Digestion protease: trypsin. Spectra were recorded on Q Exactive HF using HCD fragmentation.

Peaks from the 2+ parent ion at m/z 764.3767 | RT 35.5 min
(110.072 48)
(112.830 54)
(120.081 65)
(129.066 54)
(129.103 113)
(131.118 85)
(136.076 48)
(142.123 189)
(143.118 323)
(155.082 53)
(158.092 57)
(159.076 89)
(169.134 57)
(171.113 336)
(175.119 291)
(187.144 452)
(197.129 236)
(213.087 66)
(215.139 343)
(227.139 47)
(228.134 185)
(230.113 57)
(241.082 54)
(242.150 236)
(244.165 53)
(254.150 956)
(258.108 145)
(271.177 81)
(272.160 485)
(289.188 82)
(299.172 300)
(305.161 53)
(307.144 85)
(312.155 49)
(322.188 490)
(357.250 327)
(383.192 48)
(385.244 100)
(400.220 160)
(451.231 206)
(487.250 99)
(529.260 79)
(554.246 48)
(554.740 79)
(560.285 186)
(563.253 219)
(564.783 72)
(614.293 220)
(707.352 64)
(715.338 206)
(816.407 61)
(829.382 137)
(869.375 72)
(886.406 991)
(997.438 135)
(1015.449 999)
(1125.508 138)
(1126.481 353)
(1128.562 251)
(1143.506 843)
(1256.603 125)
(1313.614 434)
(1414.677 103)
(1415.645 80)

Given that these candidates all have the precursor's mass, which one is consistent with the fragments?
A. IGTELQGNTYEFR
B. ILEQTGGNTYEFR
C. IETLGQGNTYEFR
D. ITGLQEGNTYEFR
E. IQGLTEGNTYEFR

It is D, ITGLQEGNTYEFR.

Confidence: very high
Interpreted peaks: imm(F) = 120.081, imm(Y) = 136.076, int(GL-CO) = 143.118, y1-NH3+ = 158.092, int(TG) = 159.076, int(GL) = 171.113, y1+ = 175.119, a2+ = 187.144, b2-H2O+ = 197.129, b2+ = 215.139, int(QE-CO) = 230.113, int(LQ) = 242.150, a3+ = 244.165, b3-H2O+ = 254.150, int(QE) = 258.108, b3+ = 272.160, int(GLQ) = 299.172, y2-NH3+ = 305.161, y2+ = 322.188, a4+ = 357.250, b4+ = 385.244, int(TGLQ) = 400.220, y3+ = 451.231, y9-H2O++ = 563.253, y4+ = 614.293, y5+ = 715.338, y6+ = 829.382, y7-NH3+ = 869.375, y7+ = 886.406, y8-H2O+ = 997.438, y8+ = 1015.449, y9-H2O+ = 1125.508, y9-NH3+ = 1126.481, y9+ = 1143.506, y10+ = 1256.603, y11+ = 1313.614